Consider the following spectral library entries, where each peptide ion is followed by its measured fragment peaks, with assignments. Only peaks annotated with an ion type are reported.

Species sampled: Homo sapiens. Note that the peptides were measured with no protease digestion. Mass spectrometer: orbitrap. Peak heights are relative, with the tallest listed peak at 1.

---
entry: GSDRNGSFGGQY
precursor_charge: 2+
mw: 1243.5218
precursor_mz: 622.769
mz_values: [87.0557, 101.0714, 115.0502, 117.0662, 120.0808, 136.0754, 182.0811, 186.0874, 205.0971, 243.1083, 292.1296, 293.1123, 310.1404, 350.1329, 390.1758, 407.1574, 416.1886, 523.2253, 530.2314, 587.2523, 646.2894, 656.2742, 657.2603, 658.2813, 674.2828, 793.3558, 803.3392, 804.3293, 821.3519, 850.3807, 861.3494, 878.3726, 907.4009, 917.3917, 935.3959, 1035.4564, 1063.4548]
intensity_values: [0.07, 0.31, 0.30, 0.04, 0.57, 0.66, 0.59, 0.31, 0.10, 0.25, 0.35, 0.80, 0.05, 0.25, 0.08, 0.09, 0.15, 0.05, 0.13, 0.16, 0.11, 0.16, 0.06, 0.04, 0.55, 0.81, 0.04, 0.13, 1.00, 0.28, 0.05, 0.95, 0.30, 0.05, 0.99, 0.48, 0.66]
annotation: ["immonium N", "immonium Q", "int GG", "a2", "immonium F", "immonium Y", "y1", "int GQ", "int FG", "int GGQ", "y2-H2O", "y2-NH3", "y2", "y3-NH3", "int FGGQ", "y4-NH3", "b4", "b11-H2O++", "b5", "b6", "a7", "b7-H2O", "b7-NH3", "y6", "b7", "a8", "b8-H2O", "b8-NH3", "b8", "a9", "b9-NH3", "b9", "a10", "b10-H2O", "b10", "a11", "b11"]
Certainty: confident